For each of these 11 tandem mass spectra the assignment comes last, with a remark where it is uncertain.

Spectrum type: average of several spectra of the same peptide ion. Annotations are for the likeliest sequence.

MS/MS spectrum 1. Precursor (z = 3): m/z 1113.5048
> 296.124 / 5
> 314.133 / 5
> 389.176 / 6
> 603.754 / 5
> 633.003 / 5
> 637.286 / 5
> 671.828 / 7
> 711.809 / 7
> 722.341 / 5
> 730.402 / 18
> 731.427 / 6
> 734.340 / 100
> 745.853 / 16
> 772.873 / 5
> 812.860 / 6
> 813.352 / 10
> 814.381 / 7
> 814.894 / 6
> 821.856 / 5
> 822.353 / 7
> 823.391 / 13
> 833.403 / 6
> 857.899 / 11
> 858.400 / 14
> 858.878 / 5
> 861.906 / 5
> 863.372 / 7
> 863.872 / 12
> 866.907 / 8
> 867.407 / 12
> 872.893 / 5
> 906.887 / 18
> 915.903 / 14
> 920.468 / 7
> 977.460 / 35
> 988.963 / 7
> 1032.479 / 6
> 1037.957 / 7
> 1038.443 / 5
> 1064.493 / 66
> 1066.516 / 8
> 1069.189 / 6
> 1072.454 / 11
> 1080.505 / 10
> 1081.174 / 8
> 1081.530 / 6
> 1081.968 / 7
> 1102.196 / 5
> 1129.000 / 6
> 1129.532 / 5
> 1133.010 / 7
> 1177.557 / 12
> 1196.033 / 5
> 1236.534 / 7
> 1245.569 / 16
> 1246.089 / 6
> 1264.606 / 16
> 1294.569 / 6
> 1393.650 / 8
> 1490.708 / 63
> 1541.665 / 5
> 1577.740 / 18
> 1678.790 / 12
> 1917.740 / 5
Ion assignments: 296.124 [PSE-H2O internal]; 314.133 [PSE internal]; 389.176 [b2]; 637.286 [y7]; 730.402 [b4-H3PO4]; 734.340 [y8]; 745.853 [y16²⁺]; 821.856 [b12-H2O²⁺]; 822.353 [b12-NH3²⁺]; 833.403 [y9]; 915.903 [b14-H2O²⁺]; 977.460 [y11]; 988.963 [b16-H3PO4²⁺]; 1032.479 [b17-H3PO4²⁺]; 1037.957 [b16²⁺]; 1038.443 [b16²⁺ 13C]; 1064.493 [y12]; 1072.454 [b17-H2O²⁺]; 1129.000 [b18-H2O²⁺]; 1177.557 [y13]; 1264.606 [y14]; 1294.569 [b22-NH3²⁺]; 1393.650 [y15]; 1490.708 [y16]; 1541.665 [b11-H2O]; 1577.740 [y17]; 1678.790 [y18]
Best candidate: (itraq4)-EDK(itraq4)S(ph)PSEESTTTTSPESISGSVPSSGSSGR (confidence 60%); or (itraq4)-EDK(itraq4)SPS(ph)EESTTTTSPESISGSVPSSGSSGR (confidence 10%); or (itraq4)-EDK(itraq4)SPSEES(ph)TTTTSPESISGSVPSSGSSGR (confidence 10%); or other (confidence 20%)
Localization is not certain.

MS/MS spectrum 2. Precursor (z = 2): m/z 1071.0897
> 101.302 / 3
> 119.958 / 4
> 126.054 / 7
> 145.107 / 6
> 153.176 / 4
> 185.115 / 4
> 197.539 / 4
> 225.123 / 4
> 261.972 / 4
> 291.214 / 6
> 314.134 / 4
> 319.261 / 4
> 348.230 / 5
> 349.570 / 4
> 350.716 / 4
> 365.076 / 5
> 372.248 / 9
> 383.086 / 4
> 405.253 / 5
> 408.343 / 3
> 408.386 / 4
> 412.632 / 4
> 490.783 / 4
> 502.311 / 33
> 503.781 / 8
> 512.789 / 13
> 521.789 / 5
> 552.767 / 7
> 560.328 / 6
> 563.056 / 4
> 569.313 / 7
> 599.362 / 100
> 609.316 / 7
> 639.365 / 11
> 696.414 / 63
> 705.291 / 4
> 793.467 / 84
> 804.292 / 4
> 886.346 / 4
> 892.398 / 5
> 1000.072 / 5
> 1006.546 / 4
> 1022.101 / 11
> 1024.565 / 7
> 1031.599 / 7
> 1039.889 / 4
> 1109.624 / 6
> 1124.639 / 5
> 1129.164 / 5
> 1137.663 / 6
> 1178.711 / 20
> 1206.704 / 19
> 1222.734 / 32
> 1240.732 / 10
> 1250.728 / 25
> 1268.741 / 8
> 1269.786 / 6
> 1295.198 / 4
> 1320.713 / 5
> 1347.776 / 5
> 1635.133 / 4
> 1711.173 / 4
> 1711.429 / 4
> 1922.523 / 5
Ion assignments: 145.107 [intact tag]; 291.214 [y1]; 348.230 [y2]; 372.248 [b2]; 405.253 [y3]; 502.311 [y4]; 512.789 [b10-H3PO4²⁺]; 552.767 [b10-H2O²⁺]; 599.362 [y5]; 609.316 [b11-H2O²⁺]; 639.365 [b5-H2O]; 696.414 [y6]; 793.467 [y7]; 1022.101 [p-H3PO4²⁺]; 1024.565 [b10-H3PO4]; 1137.663 [b11-H3PO4]; 1250.728 [b12-H3PO4]; 1347.776 [b13-H3PO4]
Best candidate: (itraq4)-ARPTSAGGLS(ph)LLPPPPGGK(itraq4) (confidence 65%); or (itraq4)-ARPTS(ph)AGGLSLLPPPPGGK(itraq4) (confidence 25%); or (itraq4)-ARPT(ph)SAGGLSLLPPPPGGK(itraq4) (confidence 10%)
Localization is not certain.

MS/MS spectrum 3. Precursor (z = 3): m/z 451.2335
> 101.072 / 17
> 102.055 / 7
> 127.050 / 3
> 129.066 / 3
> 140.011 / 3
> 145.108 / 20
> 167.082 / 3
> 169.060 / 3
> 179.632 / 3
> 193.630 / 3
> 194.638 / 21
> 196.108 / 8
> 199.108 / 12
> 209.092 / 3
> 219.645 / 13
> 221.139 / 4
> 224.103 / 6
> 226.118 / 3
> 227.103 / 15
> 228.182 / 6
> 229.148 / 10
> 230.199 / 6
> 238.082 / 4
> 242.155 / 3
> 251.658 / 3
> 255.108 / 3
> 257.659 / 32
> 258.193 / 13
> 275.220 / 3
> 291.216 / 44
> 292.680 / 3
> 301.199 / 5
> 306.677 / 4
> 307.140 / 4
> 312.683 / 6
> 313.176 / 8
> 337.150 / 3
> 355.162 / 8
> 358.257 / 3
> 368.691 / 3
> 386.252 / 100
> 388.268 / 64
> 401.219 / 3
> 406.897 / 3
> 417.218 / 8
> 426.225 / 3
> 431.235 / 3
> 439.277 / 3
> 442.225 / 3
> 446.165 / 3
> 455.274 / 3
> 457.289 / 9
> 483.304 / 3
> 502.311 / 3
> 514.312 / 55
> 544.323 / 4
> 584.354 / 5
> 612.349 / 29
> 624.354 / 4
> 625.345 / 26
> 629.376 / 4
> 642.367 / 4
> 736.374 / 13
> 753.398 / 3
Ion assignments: 101.072 [Q immonium]; 102.055 [E immonium]; 145.108 [intact tag]; 194.638 [y2²⁺]; 199.108 [PE-CO internal]; 209.092 [PE-H2O internal]; 226.118 [QP internal]; 227.103 [PE internal]; 229.148 [y3-H3PO4²⁺]; 230.199 [a1]; 257.659 [y4-H3PO4²⁺]; 258.193 [b1]; 291.216 [y1]; 337.150 [QPE-H2O internal]; 355.162 [QPE internal]; 358.257 [a2]; 386.252 [b2]; 388.268 [y2]; 457.289 [y3-H3PO4]; 483.304 [b3]; 514.312 [y4-H3PO4]; 584.354 [a4]; 612.349 [b4]; 642.367 [y5-H3PO4]
Best candidate: (itraq4)-LQPEQGS(ph)PK(itraq4) (confidence 99%)

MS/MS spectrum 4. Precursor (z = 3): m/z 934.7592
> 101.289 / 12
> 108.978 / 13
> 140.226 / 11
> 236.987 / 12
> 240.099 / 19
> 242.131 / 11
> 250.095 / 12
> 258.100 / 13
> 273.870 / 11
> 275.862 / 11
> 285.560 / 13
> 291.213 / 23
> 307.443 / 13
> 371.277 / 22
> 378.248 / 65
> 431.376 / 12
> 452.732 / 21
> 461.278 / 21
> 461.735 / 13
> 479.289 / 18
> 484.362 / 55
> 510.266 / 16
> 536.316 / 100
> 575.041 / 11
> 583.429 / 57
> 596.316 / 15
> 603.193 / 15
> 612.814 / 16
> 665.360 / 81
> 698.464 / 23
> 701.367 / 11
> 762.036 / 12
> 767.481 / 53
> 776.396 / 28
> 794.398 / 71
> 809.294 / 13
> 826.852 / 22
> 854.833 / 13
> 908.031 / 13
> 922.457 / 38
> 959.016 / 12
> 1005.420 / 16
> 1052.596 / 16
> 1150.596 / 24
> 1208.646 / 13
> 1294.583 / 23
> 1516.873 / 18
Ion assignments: 291.213 [y1]; 371.277 [b2]; 378.248 [y2]; 452.732 [y7-H2O²⁺]; 461.278 [y3-H2O]; 461.735 [y7²⁺]; 479.289 [y3]; 484.362 [b3]; 536.316 [y4]; 583.429 [b4]; 665.360 [y5]; 698.464 [b5]; 767.481 [b6-H3PO4]; 776.396 [y6-H2O]; 794.398 [y6]; 826.852 [y14²⁺]; 922.457 [y7]; 1052.596 [b9-H3PO4]; 1294.583 [y10]
Best candidate: (itraq4)-ILLVDS(ph)PGMGDGEDEQQEEGTSK(itraq4) (confidence 99%)

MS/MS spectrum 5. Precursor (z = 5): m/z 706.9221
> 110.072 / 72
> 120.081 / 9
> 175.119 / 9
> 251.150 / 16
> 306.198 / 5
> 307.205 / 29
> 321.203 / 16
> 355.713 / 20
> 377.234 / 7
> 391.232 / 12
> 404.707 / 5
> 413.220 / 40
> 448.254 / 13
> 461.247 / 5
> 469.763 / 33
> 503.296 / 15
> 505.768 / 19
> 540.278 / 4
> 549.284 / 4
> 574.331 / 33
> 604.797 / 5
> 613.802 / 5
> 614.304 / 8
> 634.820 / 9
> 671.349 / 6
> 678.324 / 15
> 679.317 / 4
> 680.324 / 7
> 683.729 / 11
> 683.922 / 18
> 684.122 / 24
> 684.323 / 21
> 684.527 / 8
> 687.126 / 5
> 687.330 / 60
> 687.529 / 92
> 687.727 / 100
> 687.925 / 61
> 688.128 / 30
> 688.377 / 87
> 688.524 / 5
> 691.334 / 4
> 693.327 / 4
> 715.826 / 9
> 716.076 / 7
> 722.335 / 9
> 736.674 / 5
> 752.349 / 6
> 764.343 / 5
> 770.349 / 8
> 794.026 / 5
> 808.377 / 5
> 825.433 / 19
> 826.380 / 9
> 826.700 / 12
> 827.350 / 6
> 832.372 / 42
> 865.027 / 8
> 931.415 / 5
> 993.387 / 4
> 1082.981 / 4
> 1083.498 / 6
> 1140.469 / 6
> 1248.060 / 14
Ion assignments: 110.072 [H immonium]; 120.081 [F immonium]; 175.119 [y1]; 251.150 [LH internal]; 321.203 [b3²⁺]; 355.713 [b4-H3PO4²⁺]; 391.232 [b5-H3PO4²⁺]; 404.707 [b4²⁺]; 413.220 [y7²⁺]; 448.254 [b6-H3PO4²⁺]; 461.247 [y8-NH3²⁺]; 469.763 [y8²⁺]; 503.296 [y4]; 505.768 [b7-H3PO4²⁺]; 549.284 [b8-H3PO4²⁺]; 574.331 [y5]; 613.802 [b9-H3PO4²⁺]; 634.820 [y12²⁺]; 671.349 [y6-NH3]; 687.330 [p-H3PO4⁵⁺]; 687.529 [p-H3PO4⁵⁺ 13C]; 687.727 [p-H3PO4⁵⁺ 13C2]; 687.925 [p-H3PO4⁵⁺ 13C3]; 688.377 [y6]; 693.327 [y18³⁺]; 825.433 [y7]; 826.700 [b19³⁺]; 865.027 [b20³⁺]; 1082.981 [b16-H3PO4²⁺]; 1083.498 [b16-H3PO4²⁺ 13C]; 1248.060 [b20-H3PO4²⁺]
Best candidate: (itraq4)-K(itraq4)SHS(ph)ANDSEEFFREDDSGADLHNATNLR (confidence 60%); or (itraq4)-K(itraq4)S(ph)HSANDSEEFFREDDSGADLHNATNLR (confidence 40%)
Localization is not certain.

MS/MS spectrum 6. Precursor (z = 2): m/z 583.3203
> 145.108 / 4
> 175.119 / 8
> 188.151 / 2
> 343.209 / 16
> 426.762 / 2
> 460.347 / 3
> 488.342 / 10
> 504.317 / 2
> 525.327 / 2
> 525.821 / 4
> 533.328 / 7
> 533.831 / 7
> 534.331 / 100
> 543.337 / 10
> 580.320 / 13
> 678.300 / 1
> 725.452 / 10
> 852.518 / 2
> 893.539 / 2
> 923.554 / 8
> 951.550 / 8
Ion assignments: 145.108 [intact tag]; 175.119 [y1]; 188.151 [a1]; 343.209 [y3]; 426.762 [y7-H3PO4²⁺]; 460.347 [a2]; 488.342 [b2]; 534.331 [p-H3PO4²⁺]; 580.320 [y6-H3PO4]; 678.300 [y6]; 725.452 [b5-H3PO4]; 852.518 [y7-H3PO4]; 893.539 [b7-H3PO4]
Best candidate: (itraq4)-AK(itraq4)PAS(ph)PAR (confidence 99%)

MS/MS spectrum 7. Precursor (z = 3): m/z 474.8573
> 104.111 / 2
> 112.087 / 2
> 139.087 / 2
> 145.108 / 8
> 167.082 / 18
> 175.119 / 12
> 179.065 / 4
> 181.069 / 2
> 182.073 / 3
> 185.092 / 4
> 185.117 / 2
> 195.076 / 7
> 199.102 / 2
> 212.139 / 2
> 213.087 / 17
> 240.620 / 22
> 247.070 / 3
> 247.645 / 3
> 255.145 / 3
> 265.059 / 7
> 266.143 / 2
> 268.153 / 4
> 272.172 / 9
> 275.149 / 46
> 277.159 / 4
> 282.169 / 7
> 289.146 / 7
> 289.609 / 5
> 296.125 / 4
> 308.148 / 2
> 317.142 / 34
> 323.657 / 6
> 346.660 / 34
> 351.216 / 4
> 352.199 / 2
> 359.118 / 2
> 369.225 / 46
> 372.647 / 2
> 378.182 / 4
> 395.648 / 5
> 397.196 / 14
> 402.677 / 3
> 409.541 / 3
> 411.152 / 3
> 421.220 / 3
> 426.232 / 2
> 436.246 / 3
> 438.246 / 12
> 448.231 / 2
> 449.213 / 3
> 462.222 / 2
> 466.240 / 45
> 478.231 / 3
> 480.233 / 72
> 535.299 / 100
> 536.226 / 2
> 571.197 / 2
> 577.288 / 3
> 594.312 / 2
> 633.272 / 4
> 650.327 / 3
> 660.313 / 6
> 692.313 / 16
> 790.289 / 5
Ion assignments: 112.087 [R-NH3 immonium]; 145.108 [intact tag]; 175.119 [y1]; 185.092 [PD-CO internal]; 185.117 [y3²⁺]; 199.102 [b2²⁺]; 213.087 [PD internal]; 240.620 [b3-H3PO4²⁺]; 255.145 [y2-NH3]; 265.059 [PS(ph) internal]; 268.153 [y5-H3PO4²⁺]; 272.172 [y2]; 282.169 [b1]; 289.146 [b4-H3PO4²⁺]; 289.609 [b3²⁺]; 317.142 [y5²⁺]; 346.660 [b5-H3PO4²⁺]; 351.216 [y3-H2O]; 352.199 [y3-NH3]; 369.225 [y3]; 395.648 [b5²⁺]; 397.196 [b2]; 438.246 [y4-H3PO4]; 480.233 [b3-H3PO4]; 535.299 [y5-H3PO4]; 536.226 [y4]; 571.197 [y9²⁺]; 577.288 [b4-H3PO4]; 633.272 [y5]; 650.327 [y6-H3PO4]; 692.313 [b5-H3PO4]; 790.289 [b5]
Best candidate: (itraq4)-HDT(ph)PDPS(ph)PPR (confidence 99%)

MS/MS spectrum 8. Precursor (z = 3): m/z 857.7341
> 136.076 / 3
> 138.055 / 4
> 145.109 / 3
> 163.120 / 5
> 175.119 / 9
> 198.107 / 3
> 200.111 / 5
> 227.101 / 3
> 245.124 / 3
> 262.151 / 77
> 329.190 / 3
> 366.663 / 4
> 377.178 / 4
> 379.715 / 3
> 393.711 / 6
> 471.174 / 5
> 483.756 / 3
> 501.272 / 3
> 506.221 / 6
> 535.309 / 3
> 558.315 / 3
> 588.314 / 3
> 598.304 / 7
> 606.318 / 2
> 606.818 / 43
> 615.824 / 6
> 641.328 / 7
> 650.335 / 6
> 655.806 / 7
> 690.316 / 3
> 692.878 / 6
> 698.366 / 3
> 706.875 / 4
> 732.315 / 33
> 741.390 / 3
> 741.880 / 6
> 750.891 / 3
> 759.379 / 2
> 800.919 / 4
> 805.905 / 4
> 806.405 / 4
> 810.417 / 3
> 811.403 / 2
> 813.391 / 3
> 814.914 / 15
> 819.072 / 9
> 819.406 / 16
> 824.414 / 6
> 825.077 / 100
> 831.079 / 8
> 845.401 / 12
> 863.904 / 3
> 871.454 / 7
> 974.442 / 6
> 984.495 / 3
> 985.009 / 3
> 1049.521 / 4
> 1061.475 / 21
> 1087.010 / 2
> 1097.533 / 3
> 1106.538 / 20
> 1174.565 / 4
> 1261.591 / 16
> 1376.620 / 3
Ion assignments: 145.109 [intact tag]; 175.119 [y1]; 227.101 [EP internal]; 245.124 [y2-NH3]; 262.151 [y2]; 329.190 [b4-H3PO4²⁺]; 366.663 [y6²⁺]; 377.178 [y3]; 393.711 [b5-H3PO4²⁺]; 471.174 [PEED internal]; 501.272 [b3-H3PO4]; 506.221 [y4]; 606.818 [b9-H3PO4²⁺]; 650.335 [b10-H3PO4²⁺]; 655.806 [b9²⁺]; 690.316 [b10-H2O²⁺]; 706.875 [b11-H3PO4²⁺]; 732.315 [y6]; 814.914 [b13-H3PO4²⁺]; 825.077 [p-H3PO4³⁺]; 845.401 [y7]; 863.904 [b13²⁺]; 871.454 [b14-H3PO4²⁺]; 974.442 [y8]; 1061.475 [y9]; 1087.010 [y19-H3PO4²⁺]; 1106.538 [b18-H3PO4²⁺]; 1174.565 [y10]; 1261.591 [y11]; 1376.620 [y12]
Best candidate: (itraq4)-RMS(ph)REPTLDSISELPEEDSR (confidence 98%)

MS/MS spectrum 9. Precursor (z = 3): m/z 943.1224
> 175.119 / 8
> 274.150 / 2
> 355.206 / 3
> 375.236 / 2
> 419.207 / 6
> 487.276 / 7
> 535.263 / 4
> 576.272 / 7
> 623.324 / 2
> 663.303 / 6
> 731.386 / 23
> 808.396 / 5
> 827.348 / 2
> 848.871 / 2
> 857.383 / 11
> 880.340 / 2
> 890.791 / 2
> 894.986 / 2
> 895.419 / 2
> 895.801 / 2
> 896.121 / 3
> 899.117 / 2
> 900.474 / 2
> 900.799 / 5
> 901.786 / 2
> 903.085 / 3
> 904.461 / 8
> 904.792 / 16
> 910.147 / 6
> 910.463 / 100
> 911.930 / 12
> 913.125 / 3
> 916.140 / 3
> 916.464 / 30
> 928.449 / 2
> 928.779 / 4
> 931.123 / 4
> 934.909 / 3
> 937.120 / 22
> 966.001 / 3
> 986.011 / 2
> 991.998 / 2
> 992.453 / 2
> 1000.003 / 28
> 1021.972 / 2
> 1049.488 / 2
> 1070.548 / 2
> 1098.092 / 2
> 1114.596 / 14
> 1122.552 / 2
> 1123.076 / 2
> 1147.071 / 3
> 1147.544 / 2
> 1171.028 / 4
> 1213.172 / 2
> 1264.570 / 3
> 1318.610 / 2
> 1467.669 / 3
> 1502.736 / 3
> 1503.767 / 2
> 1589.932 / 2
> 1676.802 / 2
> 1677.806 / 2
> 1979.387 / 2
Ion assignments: 175.119 [y1]; 375.236 [y3]; 487.276 [b3]; 535.263 [y4]; 576.272 [y9²⁺]; 663.303 [y11²⁺]; 731.386 [y6]; 808.396 [y15-H3PO4²⁺]; 848.871 [y15-NH3²⁺]; 857.383 [y15²⁺]; 910.463 [p-H3PO4³⁺]; 937.120 [p-H2O³⁺]; 1000.003 [b18-H3PO4²⁺]; 1021.972 [y18²⁺]; 1114.596 [b9]; 1147.071 [b20²⁺]; 1171.028 [y21²⁺]; 1318.610 [b23-NH3²⁺]; 1502.736 [b13]; 1676.802 [b15]; 1677.806 [b15 13C]
Best candidate: (itraq4)-RADANLLTDTGTESSPRS(ph)PVC(cam)SLR (confidence 85%); or other (confidence 15%)

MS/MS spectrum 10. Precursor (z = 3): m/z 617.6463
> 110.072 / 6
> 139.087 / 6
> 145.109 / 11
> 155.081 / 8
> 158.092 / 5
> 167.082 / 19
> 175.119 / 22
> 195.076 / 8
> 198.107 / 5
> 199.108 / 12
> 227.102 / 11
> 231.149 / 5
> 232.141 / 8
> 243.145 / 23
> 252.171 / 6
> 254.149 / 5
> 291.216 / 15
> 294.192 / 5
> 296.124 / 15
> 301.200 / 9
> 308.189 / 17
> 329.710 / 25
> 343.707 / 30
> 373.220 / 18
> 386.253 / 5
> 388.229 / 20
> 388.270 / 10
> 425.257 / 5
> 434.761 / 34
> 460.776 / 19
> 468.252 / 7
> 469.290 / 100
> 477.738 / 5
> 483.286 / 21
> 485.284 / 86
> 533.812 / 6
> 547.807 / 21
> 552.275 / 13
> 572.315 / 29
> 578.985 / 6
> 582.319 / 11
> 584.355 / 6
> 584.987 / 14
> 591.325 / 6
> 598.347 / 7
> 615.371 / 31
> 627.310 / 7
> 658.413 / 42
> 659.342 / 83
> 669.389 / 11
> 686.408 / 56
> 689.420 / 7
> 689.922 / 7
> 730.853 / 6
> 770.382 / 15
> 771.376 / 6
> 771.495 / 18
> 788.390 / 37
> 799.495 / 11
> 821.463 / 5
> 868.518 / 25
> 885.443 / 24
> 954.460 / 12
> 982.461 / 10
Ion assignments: 145.109 [intact tag]; 155.081 [PG internal]; 158.092 [y1-NH3]; 175.119 [y1]; 199.108 [PE-CO internal]; 227.102 [PE internal]; 232.141 [y2]; 243.145 [y5²⁺]; 254.149 [PGV internal]; 308.189 [b4²⁺]; 343.707 [b5²⁺]; 388.229 [y4]; 434.761 [b7-H3PO4²⁺]; 468.252 [y5-NH3]; 477.738 [y10-H3PO4²⁺]; 483.286 [b8-H3PO4²⁺]; 485.284 [y5]; 547.807 [b9-H3PO4²⁺]; 572.315 [y6]; 584.987 [p-H3PO4³⁺]; 591.325 [b10-H3PO4²⁺]; 598.347 [b4-NH3]; 615.371 [b4]; 658.413 [a5]; 659.342 [y7]; 686.408 [b5]; 770.382 [y8-H2O]; 771.376 [y8-H2O 13C]; 771.495 [a6]; 788.390 [y8]; 799.495 [b6]; 868.518 [b7-H3PO4]; 885.443 [y9]; 954.460 [y10-H3PO4]
Best candidate: (itraq4)-RVTNAIS(ph)PESSPGVGR (confidence 99%)

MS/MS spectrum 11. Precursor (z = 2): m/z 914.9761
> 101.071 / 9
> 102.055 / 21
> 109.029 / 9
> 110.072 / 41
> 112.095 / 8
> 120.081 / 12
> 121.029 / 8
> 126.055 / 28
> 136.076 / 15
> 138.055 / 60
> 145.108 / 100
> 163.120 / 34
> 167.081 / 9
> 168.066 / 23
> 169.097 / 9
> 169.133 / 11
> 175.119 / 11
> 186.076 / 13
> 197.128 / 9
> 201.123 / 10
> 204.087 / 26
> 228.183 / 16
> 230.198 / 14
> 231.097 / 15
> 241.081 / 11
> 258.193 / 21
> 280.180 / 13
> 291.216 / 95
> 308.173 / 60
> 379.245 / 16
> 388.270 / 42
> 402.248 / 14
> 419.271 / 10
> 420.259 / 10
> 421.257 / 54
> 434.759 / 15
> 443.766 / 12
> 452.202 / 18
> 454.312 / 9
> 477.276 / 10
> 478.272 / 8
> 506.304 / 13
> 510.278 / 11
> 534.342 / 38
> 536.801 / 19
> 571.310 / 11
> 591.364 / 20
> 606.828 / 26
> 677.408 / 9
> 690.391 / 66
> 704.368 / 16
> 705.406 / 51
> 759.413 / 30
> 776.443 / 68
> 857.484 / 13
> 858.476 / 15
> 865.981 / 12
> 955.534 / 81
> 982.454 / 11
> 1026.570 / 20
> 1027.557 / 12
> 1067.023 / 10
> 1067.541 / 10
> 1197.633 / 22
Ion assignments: 101.071 [Q immonium]; 136.076 [Y immonium]; 145.108 [intact tag]; 169.097 [AP internal]; 169.133 [PV-CO internal]; 197.128 [PV internal]; 280.180 [a1]; 291.216 [y1]; 308.173 [b1]; 402.248 [y2-NH3]; 419.271 [y2]; 421.257 [b2]; 478.272 [y8-H3PO4²⁺]; 506.304 [y3]; 534.342 [b3]; 591.364 [b4]; 677.408 [a5]; 690.391 [y5]; 705.406 [b5]; 759.413 [b6-NH3]; 776.443 [b6]; 858.476 [y7-H3PO4]; 865.981 [p-H3PO4²⁺]; 955.534 [b8-NH3]; 1026.570 [y9-H3PO4]; 1027.557 [y9-H3PO4 13C]; 1197.633 [y11-H3PO4]
Best candidate: (itraq4)-YLLGNAPVS(ph)PSSQK(itraq4) (confidence 99%)

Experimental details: The origin of the sample is Mus musculus. Peptides were fragmented with HCD.